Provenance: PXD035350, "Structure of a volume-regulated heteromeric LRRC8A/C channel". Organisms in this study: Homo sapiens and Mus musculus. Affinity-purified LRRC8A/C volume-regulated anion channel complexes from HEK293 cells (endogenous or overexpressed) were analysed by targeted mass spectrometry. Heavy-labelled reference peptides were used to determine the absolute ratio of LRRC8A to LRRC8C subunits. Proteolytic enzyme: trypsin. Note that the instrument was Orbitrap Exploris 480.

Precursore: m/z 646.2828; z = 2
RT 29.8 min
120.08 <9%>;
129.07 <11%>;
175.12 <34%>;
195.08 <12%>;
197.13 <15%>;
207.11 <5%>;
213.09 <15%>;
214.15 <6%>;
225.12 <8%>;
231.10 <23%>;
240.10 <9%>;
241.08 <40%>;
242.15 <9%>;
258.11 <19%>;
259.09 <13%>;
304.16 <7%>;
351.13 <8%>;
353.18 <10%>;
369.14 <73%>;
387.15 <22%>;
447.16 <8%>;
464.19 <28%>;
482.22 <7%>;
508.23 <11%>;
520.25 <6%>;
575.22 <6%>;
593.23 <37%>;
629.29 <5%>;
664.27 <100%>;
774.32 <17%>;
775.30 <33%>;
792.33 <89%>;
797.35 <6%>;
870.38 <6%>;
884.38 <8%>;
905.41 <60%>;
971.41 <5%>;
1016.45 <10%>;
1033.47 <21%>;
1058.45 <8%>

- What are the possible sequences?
  EEQLQAEC(+57.02)ER [firm, 99%]

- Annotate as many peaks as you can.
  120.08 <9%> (?);
129.07 <11%> (?);
175.12 <34%> (y1+);
195.08 <12%> (?);
197.13 <15%> (?);
207.11 <5%> (?);
213.09 <15%> (?);
214.15 <6%> (int(QL-CO));
225.12 <8%> (?);
231.10 <23%> (a2+);
240.10 <9%> (int(EQ-H2O));
241.08 <40%> (b2-H2O+);
242.15 <9%> (int(QL));
258.11 <19%> (int(EQ));
259.09 <13%> (b2+);
304.16 <7%> (y2+);
351.13 <8%> (?);
353.18 <10%> (?);
369.14 <73%> (b3-H2O+);
387.15 <22%> (b3+);
447.16 <8%> (y3-NH3+);
464.19 <28%> (y3+);
482.22 <7%> (b4-H2O+);
508.23 <11%> (y8-H2O++);
520.25 <6%> (?);
575.22 <6%> (y4-H2O+);
593.23 <37%> (y4+);
629.29 <5%> (?);
664.27 <100%> (y5+);
774.32 <17%> (y6-H2O+);
775.30 <33%> (y6-NH3+);
792.33 <89%> (y6+);
797.35 <6%> (?);
870.38 <6%> (?);
884.38 <8%> (?);
905.41 <60%> (y7+);
971.41 <5%> (?);
1016.45 <10%> (y8-NH3+);
1033.47 <21%> (y8+);
1058.45 <8%> (?)

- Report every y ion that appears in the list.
  y1, y2, y3, y4, y5, y6, y7 and y8.

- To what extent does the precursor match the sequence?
  theoretical_mz=646.2828; error=0.0 ppm.

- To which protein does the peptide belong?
  TANK-binding kinase 1-binding protein 1 (TBKBP1, A7MCY6, Homo sapiens), residues 247 to 256 (shared; other genes: 1).

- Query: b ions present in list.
  b2 and b3.